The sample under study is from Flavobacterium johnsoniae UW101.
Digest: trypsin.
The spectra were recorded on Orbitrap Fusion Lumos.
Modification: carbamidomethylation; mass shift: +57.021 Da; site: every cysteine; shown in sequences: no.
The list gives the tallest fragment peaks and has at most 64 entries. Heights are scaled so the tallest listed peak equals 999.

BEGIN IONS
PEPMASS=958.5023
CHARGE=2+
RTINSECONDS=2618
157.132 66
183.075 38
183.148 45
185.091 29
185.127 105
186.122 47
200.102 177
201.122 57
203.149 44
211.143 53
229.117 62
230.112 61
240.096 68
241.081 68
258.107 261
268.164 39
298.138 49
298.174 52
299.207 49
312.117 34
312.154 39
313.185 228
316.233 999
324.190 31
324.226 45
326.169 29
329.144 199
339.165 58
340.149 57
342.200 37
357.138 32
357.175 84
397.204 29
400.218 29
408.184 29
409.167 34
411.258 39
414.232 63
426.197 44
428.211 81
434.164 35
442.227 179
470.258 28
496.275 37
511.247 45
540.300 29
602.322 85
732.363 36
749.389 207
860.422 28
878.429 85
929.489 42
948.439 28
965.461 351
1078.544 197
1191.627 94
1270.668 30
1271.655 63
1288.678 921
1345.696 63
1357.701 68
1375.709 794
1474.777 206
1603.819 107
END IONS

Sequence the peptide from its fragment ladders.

The precursor at m/z 958.5023 with charge 2+ has a neutral mass of 1914.990 Da.

For the y series, read from the C-terminus and start from water plus a proton (19.018):
y(n) 203.149: +184.131 = maybe A + L/I; order not shown
y(n) 316.233: +113.084 = L/I
y(n) 602.322: +286.089 = residues left unassigned
y(n) 749.389: +147.067 = F
y(n) 878.429: +129.040 = E
y(n) 965.461: +87.032 = S
y(n) 1078.544: +113.083 = L/I
y(n) 1191.627: +113.083 = L/I
y(n) 1288.678: +97.051 = P
y(n) 1375.709: +87.031 = S
y(n) 1474.777: +99.068 = V
y(n) 1603.819: +129.042 = E
Step from the last y ion to MH+: 312.18 = residues left unassigned

From the N-terminus, the b series, with one proton (1.007) as its origin:
b2 185.127: +184.120 = maybe A + L/I; order not shown
b3 313.185: +128.058 = Q
b4 442.227: +129.042 = E

Reading, N- to C-terminus: [184.120]QEVSPLLSEF[286.089]L[184.131] (unresolved stretches are given as masses). Any L could be I.

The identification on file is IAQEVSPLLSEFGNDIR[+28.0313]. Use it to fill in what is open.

184.120 = IA (calculated 184.121)
286.089 = GND (calculated 286.091)
184.131 = R[+28.0313] (calculated 184.132)
Whole peptide: calculated 1915.005 Da, measured 1914.990.

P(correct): 0.90
Fragment ions:
- a2, 157.132
- int. PL-CO, 183.148
- int. SP, 185.091
- b2, 185.127
- y1-NH3, 186.122
- int. AQ, 200.102
- int. LS, 201.122
- y1, 203.149
- int. PL, 211.143
- int. EV, 229.117
- int. QE-CO, 230.112
- int. QE-H2O, 240.096
- int. QE, 258.107
- int. SPL, 298.174
- y2-NH3, 299.207
- b3, 313.185
- y2, 316.233
- int. PLL, 324.226
- int. AQE, 329.144
- int. QEV-H2O, 339.165
- int. QEV, 357.175
- int. SPLL, 411.258
- y3-NH3, 414.232
- int. AQEV, 428.211
- int. FGND, 434.164
- b4, 442.227
- int. PLLSE, 540.300
- y5, 602.322
- y6-NH3, 732.363
- y6, 749.389
- y7-H2O, 860.422
- y7, 878.429
- y8-NH3, 948.439
- y8, 965.461
- y9, 1078.544
- y10, 1191.627
- y11-H2O, 1270.668
- y11-NH3, 1271.655
- y11, 1288.678
- y12-H2O, 1357.701
- y12, 1375.709
- y13, 1474.777
- y14, 1603.819